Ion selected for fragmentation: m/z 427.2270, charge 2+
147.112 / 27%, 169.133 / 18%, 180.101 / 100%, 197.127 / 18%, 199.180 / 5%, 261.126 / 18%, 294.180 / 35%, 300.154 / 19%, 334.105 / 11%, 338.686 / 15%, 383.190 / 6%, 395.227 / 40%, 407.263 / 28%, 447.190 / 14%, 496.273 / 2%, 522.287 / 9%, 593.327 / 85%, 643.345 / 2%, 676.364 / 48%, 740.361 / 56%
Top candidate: LM(+15.99)ADLFK (confidence 99%)
Chemical formula: C39H64N8O11S
Share of listed intensity explained: 75%
Cleavages seen: 6 of 6
Measured neutral mass: 852.439 Da
Ion assignments: 147.112 y1 +K | 294.180 y2 +F | 407.263 y3 +L | 522.287 y4 +D | 593.327 y5 +A | 740.361 y6 +M(+15.99) | 261.126 b2 +LM(+15.99) | 447.190 b4 +AD | 676.364 y6-CH4SO | 197.127 b2-CH4SO | 383.190 b4-CH4SO | 496.273 b5-CH4SO | 643.345 b6-CH4SO | 395.227 precursor-CH4SO++ | 300.154 internal ADL | 334.105 internal M(+15.99)AD

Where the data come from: Sample conditions: extract: SP3 protein extraction, tryptic peptides. Digest: trypsin. Data were collected on Q Exactive.